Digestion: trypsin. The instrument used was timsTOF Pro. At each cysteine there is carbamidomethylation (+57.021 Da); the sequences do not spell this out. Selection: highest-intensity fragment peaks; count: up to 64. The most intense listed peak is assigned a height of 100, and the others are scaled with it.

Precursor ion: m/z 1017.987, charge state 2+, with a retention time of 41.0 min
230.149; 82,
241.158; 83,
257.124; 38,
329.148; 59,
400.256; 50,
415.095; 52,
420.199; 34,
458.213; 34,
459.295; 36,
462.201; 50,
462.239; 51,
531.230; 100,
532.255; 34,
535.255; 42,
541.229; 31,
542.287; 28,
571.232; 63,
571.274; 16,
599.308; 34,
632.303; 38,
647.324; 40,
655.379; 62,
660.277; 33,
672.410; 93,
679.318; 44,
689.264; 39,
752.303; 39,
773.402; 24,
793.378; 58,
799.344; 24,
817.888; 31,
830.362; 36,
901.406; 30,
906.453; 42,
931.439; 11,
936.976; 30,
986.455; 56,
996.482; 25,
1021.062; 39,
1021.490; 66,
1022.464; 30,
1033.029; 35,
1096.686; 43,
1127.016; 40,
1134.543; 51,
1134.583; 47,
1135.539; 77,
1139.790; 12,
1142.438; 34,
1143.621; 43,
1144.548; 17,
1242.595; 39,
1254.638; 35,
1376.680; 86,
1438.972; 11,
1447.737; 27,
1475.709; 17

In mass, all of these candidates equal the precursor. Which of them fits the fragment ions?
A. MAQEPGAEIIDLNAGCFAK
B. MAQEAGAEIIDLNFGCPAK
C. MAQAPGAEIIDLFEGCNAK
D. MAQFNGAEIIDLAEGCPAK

(B)
Matched b and y ions: 0 for A, 11 for B, 0 for C and 1 for D.

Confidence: high
Annotated peaks: int(AQE) = 329.15 | y4-NH3 = 458.21 | b5 = 531.23 | y5 = 532.26 | y6 = 679.32 | y7 = 793.38 | b9 = 901.41 | y8 = 906.45 | b10-H2O = 996.48 | y9 = 1021.49 | y10 = 1134.54 | b12 = 1242.60 | y12 = 1376.68 | y13 = 1447.74